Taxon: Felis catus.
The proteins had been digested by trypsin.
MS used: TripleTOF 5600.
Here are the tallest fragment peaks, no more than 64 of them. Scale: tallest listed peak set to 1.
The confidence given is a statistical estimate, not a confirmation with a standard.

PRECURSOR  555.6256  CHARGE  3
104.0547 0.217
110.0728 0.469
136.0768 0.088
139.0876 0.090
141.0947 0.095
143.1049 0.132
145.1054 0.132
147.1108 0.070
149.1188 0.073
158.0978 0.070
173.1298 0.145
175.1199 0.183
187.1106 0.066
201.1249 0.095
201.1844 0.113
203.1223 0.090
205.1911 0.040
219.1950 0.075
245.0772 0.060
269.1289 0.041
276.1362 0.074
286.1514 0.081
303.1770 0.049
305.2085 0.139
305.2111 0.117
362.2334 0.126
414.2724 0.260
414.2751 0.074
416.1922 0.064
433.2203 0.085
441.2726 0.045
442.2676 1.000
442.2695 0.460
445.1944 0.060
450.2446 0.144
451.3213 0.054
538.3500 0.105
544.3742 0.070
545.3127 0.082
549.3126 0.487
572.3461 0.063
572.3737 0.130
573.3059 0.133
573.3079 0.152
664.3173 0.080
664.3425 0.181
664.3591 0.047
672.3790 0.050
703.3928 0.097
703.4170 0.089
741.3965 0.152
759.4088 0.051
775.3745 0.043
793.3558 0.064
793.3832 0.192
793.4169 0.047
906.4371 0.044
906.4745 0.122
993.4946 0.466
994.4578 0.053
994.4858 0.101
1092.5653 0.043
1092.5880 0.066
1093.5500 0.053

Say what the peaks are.
m/z 175.1199: y1
m/z 303.1770: y2
m/z 450.2446: y3
m/z 549.3126: y4
m/z 664.3425: y5
m/z 793.3832: y6
m/z 906.4745: y7
m/z 993.4946: y8
m/z 1092.5653: y9
m/z 442.2695: b1
m/z 573.3079: b2
m/z 672.3790: b3
m/z 759.4088: b4
m/z 286.1514: y2-NH3
m/z 433.2203: y3-NH3
m/z 775.3745: y6-H2O
m/z 741.3965: b4-H2O
m/z 414.2751: a1
m/z 545.3127: a2
m/z 173.1298: int SL-CO
m/z 201.1249: int SL
m/z 245.0772: int ED
m/z 445.1944: int SLED
m/z 104.0547: imm(M)
m/z 110.0728: imm(H)
m/z 305.2111: tag ion

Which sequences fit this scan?
1) [+304.2054]-HMVSLEDVFQR (99%)

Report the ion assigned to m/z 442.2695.
It is b1 at m/z 442.2695: the first residue (H), charge 1+.

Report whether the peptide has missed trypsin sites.
None.

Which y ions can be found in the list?
y1, y2, y3, y4, y5, y6, y7, y8 and y9.